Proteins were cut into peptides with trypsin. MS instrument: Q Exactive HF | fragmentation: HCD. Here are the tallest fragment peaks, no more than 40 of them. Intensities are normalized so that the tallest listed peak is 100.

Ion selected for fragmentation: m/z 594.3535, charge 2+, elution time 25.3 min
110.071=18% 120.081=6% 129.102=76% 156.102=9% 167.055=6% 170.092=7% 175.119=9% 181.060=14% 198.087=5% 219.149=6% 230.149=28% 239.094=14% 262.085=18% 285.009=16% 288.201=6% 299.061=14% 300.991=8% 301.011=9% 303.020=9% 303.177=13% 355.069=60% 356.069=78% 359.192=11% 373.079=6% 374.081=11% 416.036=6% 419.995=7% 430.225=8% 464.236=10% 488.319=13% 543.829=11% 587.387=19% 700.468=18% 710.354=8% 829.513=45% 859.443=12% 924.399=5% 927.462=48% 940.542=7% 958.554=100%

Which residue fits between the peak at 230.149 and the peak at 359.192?
Difference 129.043, in line with glutamate (E) (residue mass 129.043).

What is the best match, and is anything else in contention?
{"TKEELVK(+72.02)IR": "fairly high, 90%"}

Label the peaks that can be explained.
958.554 = y7 | 829.513 = y6 | 230.149 = b2 | 587.387 = y4 | 700.468 = y5 | 488.319 = y3 | 359.192 = b3 | 543.829 = y8²⁺ | 175.119 = y1 | 940.542 = y7-H2O | 288.201 = y2

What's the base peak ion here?
At m/z 958.554 the ion is y7, which denotes the last 7 residues (EELVKIR), charge 1+.

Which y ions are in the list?
y1, y2, y3, y4, y5, y6, y7 and y8.